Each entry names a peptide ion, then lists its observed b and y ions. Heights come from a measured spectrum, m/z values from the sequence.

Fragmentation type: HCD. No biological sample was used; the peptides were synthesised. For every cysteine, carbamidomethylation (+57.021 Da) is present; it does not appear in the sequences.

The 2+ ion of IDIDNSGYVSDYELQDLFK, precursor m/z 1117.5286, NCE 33
147.113 | 301 (y1) / 229.118 | 880 (b2) / 294.181 | 396 (y2) / 407.265 | 322 (y3) / 457.229 | 107 (b4) /
522.292 | 423 (y4) / 650.351 | 343 (y5) / 658.304 | 117 (b6) / 763.435 | 429 (y6) / 892.477 | 197 (y7) /
1055.541 | 227 (y8) / 1170.568 | 218 (y9) / 1257.600 | 999 (y10) / 1356.668 | 544 (y11) / 1519.731 | 106 (y12) /
1576.753 | 462 (y13) / 1663.785 | 132 (y14)

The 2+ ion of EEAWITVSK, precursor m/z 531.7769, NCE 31
147.113 | 208 (y1) / 234.145 | 530 (y2) / 259.092 | 206 (b2) / 330.130 | 104 (b3) / 333.213 | 253 (y3) /
367.216 | 74 (y6^2+) / 402.734 | 8 (y7^2+) / 434.261 | 579 (y4) / 467.256 | 24 (y8^2+) / 516.209 | 4 (b4) /
547.345 | 999 (y5) / 629.293 | 50 (b5) / 733.424 | 352 (y6) / 804.461 | 166 (y7) / 916.441 | 4 (b8) /
933.504 | 28 (y8)

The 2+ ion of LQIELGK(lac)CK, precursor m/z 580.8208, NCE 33
147.113 | 90 (y1) / 242.150 | 999 (b2) / 307.143 | 28 (y2) / 355.234 | 100 (b3) / 484.277 | 39 (b4) /
564.281 | 128 (y4) / 677.365 | 21 (y5)

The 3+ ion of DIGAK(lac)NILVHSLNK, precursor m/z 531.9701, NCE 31
147.113 | 563 (y1) / 229.118 | 714 (b2) / 261.156 | 504 (y2) / 286.140 | 323 (b3) / 299.669 | 39 (y5^2+) /
349.203 | 52 (y6^2+) / 357.177 | 128 (b4) / 374.240 | 150 (y3) / 405.745 | 38 (y7^2+) / 461.272 | 370 (y4) /
519.309 | 309 (y9^2+) / 567.319 | 147 (b10^2+) / 598.331 | 463 (y5) / 619.367 | 310 (y10^2+) / 654.885 | 126 (y11^2+) /
671.336 | 33 (b6) / 683.396 | 999 (y12^2+) / 697.399 | 275 (y6) / 784.420 | 11 (b7) / 810.483 | 386 (y7) /
897.504 | 10 (b8) / 923.567 | 191 (y8) / 1037.610 | 197 (y9) / 1237.726 | 8 (y10)

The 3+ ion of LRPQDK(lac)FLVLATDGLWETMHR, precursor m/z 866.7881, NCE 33
175.119 | 999 (y1) / 312.178 | 113 (y2) / 405.727 | 114 (b6^2+) / 443.218 | 115 (y3) / 479.261 | 502 (b7^2+) /
515.250 | 185 (y8^2+) / 535.803 | 406 (b8^2+) / 544.266 | 308 (y4) / 585.338 | 154 (b9^2+) / 610.331 | 170 (b5) /
673.309 | 277 (y5) / 715.348 | 93 (y12^2+) / 810.447 | 135 (b6) / 859.388 | 453 (y6) / 957.515 | 441 (b7) /
1029.493 | 414 (y8) / 1070.599 | 451 (b8) / 1144.520 | 354 (y9) / 1169.668 | 618 (b9) / 1245.568 | 437 (y10) /
1316.605 | 464 (y11) / 1429.689 | 300 (y12)

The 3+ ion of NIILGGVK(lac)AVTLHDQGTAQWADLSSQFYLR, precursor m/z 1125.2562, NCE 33
175.119 | 207 (y1) / 228.134 | 999 (b2) / 288.203 | 71 (y2) / 341.218 | 510 (b3) / 451.266 | 69 (y3) /
568.345 | 24 (b6) / 598.335 | 75 (y4) / 726.393 | 48 (y5) / 813.425 | 130 (y6) / 900.457 | 232 (y7) /
1013.541 | 400 (y8) / 1062.001 | 127 (y18^2+) / 1118.543 | 33 (y19^2+) / 1128.568 | 270 (y9) / 1169.067 | 82 (y20^2+) /
1199.605 | 308 (y10) / 1218.601 | 28 (y21^2+) / 1254.119 | 35 (y22^2+) / 1354.177 | 70 (y23^2+) / 1385.685 | 225 (y11) /
1432.222 | 68 (y25^2+) / 1460.733 | 140 (y26^2+) / 1513.743 | 96 (y12) / 1517.275 | 123 (y27^2+) / 1573.817 | 54 (y28^2+) /
1584.781 | 87 (y13) / 1685.828 | 41 (y14) / 1742.850 | 87 (y15) / 1870.908 | 83 (y16) / 1985.935 | 101 (y17)

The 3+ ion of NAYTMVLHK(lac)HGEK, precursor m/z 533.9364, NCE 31
147.113 | 703 (y1) / 167.092 | 54 (y3^2+) / 186.087 | 443 (b2) / 235.622 | 41 (y4^2+) / 276.155 | 70 (y2) /
333.177 | 247 (y3) / 349.151 | 376 (b3) / 404.209 | 100 (y6^2+) / 460.751 | 114 (y7^2+) / 470.236 | 750 (y4) /
510.285 | 129 (y8^2+) / 575.805 | 366 (y9^2+) / 626.329 | 999 (y10^2+) / 634.316 | 52 (b10^2+) / 670.352 | 286 (y5) /
707.861 | 593 (y11^2+) / 743.380 | 206 (y12^2+) / 793.391 | 35 (b7) / 807.411 | 441 (y6) / 920.495 | 396 (y7) /
930.450 | 63 (b8) / 1019.563 | 233 (y8) / 1150.604 | 79 (y9)

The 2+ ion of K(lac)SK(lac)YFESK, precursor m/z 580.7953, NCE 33
147.113 | 250 (y1) / 234.145 | 729 (y2) / 288.155 | 368 (b2) / 363.187 | 249 (y3) / 437.221 | 27 (y6^2+) /
480.737 | 14 (y7^2+) / 488.271 | 367 (b3) / 510.256 | 488 (y4) / 651.335 | 125 (b4) / 673.319 | 561 (y5) /
798.403 | 32 (b5) / 873.435 | 644 (y6) / 927.446 | 17 (b6) / 960.467 | 999 (y7)

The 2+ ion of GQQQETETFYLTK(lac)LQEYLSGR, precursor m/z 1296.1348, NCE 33
175.119 | 999 (y1) / 186.087 | 436 (b2) / 232.140 | 341 (y2) / 314.146 | 517 (b3) / 319.172 | 492 (y3) /
432.257 | 563 (y4) / 595.320 | 587 (y5) / 724.362 | 509 (y6) / 852.421 | 604 (y7) / 960.491 | 776 (y15^2+) /
965.505 | 734 (y8) / 1165.621 | 457 (y9) / 1266.669 | 719 (y10) / 1379.753 | 596 (y11) / 1542.816 | 293 (y12)

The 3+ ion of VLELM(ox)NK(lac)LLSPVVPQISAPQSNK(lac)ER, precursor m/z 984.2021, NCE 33
175.119 | 306 (y1) / 213.160 | 60 (b2) / 342.202 | 83 (b3) / 458.744 | 57 (b7^2+) / 465.736 | 127 (y7^2+) /
504.278 | 50 (y3) / 705.353 | 172 (y5) / 713.868 | 163 (y12^2+) / 916.481 | 149 (b7) / 930.464 | 999 (y7) /
1001.501 | 236 (y8) / 1029.565 | 122 (b8) / 1088.533 | 706 (y9) / 1142.649 | 69 (b9) / 1201.617 | 300 (y10) /
1229.681 | 67 (b10) / 1329.676 | 75 (y11) / 1426.729 | 783 (y12)